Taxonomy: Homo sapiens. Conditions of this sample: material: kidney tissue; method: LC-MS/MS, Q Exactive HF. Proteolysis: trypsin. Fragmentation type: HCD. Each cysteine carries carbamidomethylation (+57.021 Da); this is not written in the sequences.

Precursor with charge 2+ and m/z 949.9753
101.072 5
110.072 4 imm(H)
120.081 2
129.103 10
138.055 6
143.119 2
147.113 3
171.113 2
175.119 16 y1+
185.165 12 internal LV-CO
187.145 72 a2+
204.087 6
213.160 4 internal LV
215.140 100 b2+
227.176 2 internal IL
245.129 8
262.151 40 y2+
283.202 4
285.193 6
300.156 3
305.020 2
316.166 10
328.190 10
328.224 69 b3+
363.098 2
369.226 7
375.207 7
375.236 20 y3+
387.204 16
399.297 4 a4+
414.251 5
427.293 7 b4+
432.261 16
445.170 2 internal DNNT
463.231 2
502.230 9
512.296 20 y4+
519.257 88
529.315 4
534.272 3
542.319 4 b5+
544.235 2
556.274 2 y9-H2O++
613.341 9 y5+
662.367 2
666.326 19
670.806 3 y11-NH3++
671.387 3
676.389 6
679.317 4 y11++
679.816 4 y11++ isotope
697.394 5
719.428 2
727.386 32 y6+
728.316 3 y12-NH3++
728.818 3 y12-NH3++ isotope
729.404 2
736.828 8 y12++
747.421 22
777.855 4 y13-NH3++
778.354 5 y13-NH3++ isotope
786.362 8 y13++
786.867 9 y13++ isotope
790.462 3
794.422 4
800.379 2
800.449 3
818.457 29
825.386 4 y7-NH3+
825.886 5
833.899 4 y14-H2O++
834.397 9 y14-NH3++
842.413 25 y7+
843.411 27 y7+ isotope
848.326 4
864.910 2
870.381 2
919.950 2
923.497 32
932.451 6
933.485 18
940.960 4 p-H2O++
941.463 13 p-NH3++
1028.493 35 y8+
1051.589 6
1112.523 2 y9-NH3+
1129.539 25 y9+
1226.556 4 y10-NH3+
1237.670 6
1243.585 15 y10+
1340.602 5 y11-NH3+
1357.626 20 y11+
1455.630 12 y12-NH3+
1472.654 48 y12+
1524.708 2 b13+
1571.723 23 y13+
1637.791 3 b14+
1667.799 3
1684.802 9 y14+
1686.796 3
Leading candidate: TILVDNNTWN[Deamidated]NTHISR
Confidence in the match: secure, 98%
Alternatives: none
PTMs: deamidation on N10; Calculated mass: 1897.9282 Da; Share of listed intensity explained: 64%; Protein's organism: Homo sapiens